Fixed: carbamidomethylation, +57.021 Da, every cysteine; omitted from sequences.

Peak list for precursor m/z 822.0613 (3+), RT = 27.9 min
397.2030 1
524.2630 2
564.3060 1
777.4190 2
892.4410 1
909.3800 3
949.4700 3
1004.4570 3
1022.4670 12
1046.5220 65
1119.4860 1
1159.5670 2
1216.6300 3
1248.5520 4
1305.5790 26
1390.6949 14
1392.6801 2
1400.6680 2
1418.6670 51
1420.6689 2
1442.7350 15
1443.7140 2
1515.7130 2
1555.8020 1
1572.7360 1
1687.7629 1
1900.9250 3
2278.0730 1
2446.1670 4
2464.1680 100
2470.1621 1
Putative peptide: SVEMHHTSLPEGLPGDNVGFNVK, probability 0.99
Modified residues: none | Elemental formula: C107H166N30O35S
Assignments:
397.2030,int. LPEG
564.3060,y5
777.4190,y7
892.4410,y8
909.3800,b8
949.4700,y9
1004.4570,b9-H2O
1022.4670,b9
1046.5220,y10
1216.6300,y12
1248.5520,b11
1305.5790,b12
1400.6680,b13-H2O
1418.6670,b13
1442.7350,y14
1515.7130,b14
1555.8020,y15
1572.7360,b15
1687.7629,b16
2278.0730,y21
2464.1680,precursor

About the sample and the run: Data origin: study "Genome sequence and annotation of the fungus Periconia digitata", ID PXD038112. Species sampled: Periconia digitata. Sample conditions: strain: Y3 (CNCM I-4278); material: mycelium. Proteins were digested with trypsin. Spectra were acquired on timsTOF Pro.